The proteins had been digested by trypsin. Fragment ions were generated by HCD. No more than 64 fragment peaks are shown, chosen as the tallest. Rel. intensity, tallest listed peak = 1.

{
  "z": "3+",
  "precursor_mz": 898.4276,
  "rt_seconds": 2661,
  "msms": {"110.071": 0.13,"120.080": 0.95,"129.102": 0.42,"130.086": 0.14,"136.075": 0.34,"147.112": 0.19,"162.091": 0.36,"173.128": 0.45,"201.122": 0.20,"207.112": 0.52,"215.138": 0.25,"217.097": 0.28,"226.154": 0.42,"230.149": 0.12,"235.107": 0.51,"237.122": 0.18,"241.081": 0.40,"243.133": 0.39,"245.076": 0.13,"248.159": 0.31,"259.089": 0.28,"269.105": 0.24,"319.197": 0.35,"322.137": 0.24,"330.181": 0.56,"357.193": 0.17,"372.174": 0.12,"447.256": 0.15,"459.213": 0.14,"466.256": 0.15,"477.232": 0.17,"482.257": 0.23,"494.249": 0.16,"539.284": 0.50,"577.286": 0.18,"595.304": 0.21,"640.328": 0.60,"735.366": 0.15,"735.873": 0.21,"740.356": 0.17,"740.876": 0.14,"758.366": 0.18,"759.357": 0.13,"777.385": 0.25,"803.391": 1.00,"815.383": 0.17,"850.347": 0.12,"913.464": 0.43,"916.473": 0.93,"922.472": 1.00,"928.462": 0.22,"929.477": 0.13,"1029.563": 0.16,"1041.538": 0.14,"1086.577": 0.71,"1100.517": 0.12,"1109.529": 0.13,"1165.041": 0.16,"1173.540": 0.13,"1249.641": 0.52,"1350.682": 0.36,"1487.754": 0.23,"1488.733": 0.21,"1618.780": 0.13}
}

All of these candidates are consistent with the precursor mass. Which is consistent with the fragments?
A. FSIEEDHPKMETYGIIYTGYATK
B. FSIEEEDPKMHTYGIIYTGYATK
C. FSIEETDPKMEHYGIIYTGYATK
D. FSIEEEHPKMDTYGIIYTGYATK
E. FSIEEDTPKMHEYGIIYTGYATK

The answer is B, FSIEEEDPKMHTYGIIYTGYATK. The b and y ions that match come to 15 for A, 19 for B, 15 for C, 15 for D and 15 for E.

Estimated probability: 0.99
Peak assignments:
immonium H 110.071
immonium F 120.080
y1-H2O 129.102
y1-NH3 130.086
immonium Y 136.075
y1 147.112
internal SI-CO 173.128
internal SI 201.122
a2 207.112
internal IE-CO 215.138
b2-H2O 217.097
internal PK 226.154
y2-H2O 230.149
b2 235.107
internal IE 243.133
internal ED 245.076
y2 248.159
internal MH 269.105
y3 319.197
internal TYG 322.137
b3-H2O 330.181
internal PKM 357.193
internal IEE 372.174
internal YGII 447.256
b4 477.232
y4 482.257
internal PKMH 494.249
y5 539.284
internal PKMHT 595.304
y6 640.328
y13-H2O^2 735.366
y13-NH3^2 735.873
internal PKMHTY 758.366
y7 803.391
b7 850.347
y16-H2O^2 913.464
y8 916.473
y16^2 922.472
y9 1029.563
y10 1086.577
y19-NH3^2 1100.517
y20-NH3^2 1165.041
y20^2 1173.540
y11 1249.641
y12 1350.682
y13 1487.754
y14 1618.780